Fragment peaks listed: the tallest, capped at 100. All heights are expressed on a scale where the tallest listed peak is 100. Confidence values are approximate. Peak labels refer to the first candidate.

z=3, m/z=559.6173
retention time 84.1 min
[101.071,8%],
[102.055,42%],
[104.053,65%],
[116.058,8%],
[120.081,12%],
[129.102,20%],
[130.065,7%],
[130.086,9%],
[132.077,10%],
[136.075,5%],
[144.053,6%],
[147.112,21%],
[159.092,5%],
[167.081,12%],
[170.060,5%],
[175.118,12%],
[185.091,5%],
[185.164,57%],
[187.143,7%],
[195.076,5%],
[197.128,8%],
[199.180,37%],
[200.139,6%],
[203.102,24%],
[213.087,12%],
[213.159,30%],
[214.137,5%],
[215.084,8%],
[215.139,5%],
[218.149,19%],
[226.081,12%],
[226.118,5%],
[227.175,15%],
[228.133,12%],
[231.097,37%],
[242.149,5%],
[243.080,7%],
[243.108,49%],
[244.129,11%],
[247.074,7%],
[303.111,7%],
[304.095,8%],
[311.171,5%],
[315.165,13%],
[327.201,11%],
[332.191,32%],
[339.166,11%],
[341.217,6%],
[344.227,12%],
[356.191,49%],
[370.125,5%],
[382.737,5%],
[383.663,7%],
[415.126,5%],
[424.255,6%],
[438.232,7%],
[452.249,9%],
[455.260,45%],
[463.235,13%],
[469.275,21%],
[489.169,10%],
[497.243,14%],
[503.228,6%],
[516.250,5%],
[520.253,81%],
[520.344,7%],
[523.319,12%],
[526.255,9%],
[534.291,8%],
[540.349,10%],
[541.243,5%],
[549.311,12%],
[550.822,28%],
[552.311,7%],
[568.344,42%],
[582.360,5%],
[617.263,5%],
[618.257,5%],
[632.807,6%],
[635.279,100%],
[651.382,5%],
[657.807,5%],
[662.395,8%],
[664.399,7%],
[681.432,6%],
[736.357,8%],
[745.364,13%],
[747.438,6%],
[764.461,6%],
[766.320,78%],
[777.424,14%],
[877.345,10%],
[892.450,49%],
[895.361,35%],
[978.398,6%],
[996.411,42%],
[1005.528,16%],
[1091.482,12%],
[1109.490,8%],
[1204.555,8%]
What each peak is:
101.071  Imm-Q
102.055  Imm-E
104.053  Imm-M
129.102  y1-18
130.086  y1-17
147.112  y1
185.164  a2
187.143  internal-LT-28
197.128  internal-LT-18
199.180  internal-LL-28
200.139  y2-18
203.102  internal-TE-28
213.087  internal-TE-18
213.159  b2
215.139  internal-LT
218.149  y2
227.175  internal-LL
228.133  internal-LN
231.097  internal-TE
242.149  internal-QL
243.108  internal-NQ
247.074  internal-MD
303.111  internal-GMN
304.095  internal-MDG
315.165  y3-17
327.201  b3
332.191  y3
356.191  internal-LNQ
383.663  y7^2
438.232  b4-17
455.260  b4
463.235  y4
469.275  internal-LNQL
503.228  y5-17
520.253  y5
540.349  a5
568.344  b5
617.263  y6-18
618.257  y6-17
635.279  y6
664.399  b6-17
681.432  b6
764.461  b7-18
766.320  y7
877.345  y8-18
895.361  y8
978.398  y9-18
996.411  y9
1091.482  y10-18
1109.490  y10
Possible sequences:
1. VLNQLLTEMDGMNAK, very strong, 99%
Modifications: none | Theoretical neutral mass: 1675.8273 Da | Mass error: +1.6 ppm | Measured neutral mass: 1675.830 Da

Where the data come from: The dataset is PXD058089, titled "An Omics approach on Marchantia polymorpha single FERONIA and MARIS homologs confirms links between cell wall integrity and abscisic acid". Origin (species): Marchantia polymorpha. Sample conditions: run type: fraction series; material: thallus with rhizoids; pooled conditions: Tak-1, Tak-2, Mpfer-1, Mpmri-1; extract: strong cation exchange fractionation; fraction: SCX fraction 8. Enzyme: trypsin. Spectra from Q Exactive Plus, fragmentation method HCD.